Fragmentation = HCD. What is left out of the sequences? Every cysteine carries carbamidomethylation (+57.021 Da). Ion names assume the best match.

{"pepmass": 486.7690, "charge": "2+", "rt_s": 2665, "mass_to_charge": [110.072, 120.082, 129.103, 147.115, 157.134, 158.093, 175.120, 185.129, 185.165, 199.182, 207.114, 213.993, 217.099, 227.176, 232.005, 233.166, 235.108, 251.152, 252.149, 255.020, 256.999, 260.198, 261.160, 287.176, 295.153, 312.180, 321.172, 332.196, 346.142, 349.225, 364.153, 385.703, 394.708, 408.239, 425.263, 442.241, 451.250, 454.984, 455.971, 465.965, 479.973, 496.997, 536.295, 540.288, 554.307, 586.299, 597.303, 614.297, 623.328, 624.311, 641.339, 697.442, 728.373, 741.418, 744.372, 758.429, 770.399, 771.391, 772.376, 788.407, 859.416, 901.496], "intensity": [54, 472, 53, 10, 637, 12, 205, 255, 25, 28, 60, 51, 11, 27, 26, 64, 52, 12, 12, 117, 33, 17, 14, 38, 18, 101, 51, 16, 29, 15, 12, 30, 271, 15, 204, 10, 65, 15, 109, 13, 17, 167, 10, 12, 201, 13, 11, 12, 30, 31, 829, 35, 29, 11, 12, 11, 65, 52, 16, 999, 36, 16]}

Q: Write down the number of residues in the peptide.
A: The peptide is 8 residues long.

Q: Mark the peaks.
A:
175.120 y1 +R
312.180 y2 +H
425.263 y3 +L
554.307 y4 +E
641.339 y5 +S
321.172 y5^2+
788.407 y6 +F
394.708 y6^2+
901.496 y7 +L
451.250 y7^2+
185.129 b2 +AL
332.196 b3 +F
158.093 y1-NH3
295.153 y2-NH3
408.239 y3-NH3
536.295 y4-H2O
623.328 y5-H2O
624.311 y5-NH3
770.399 y6-H2O
385.703 y6-H2O^2+
442.241 y7-H2O^2+
157.134 a2
207.114 int. FS-CO
217.099 int. FS-H2O
233.166 int. LF-CO
235.108 int. FS
251.152 int. LH
261.160 int. LF
346.142 int. FSE-H2O
364.153 int. FSE
110.072 Imm-H
120.082 Imm-F

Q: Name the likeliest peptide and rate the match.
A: ALFSELHR
Confidence in the match: secure

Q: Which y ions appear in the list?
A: y1, y2, y3, y4, y5, y6 and y7.

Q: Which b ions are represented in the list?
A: b2 and b3.

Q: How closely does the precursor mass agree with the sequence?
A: Calculated m/z: 486.7667; error: +4.7 ppm.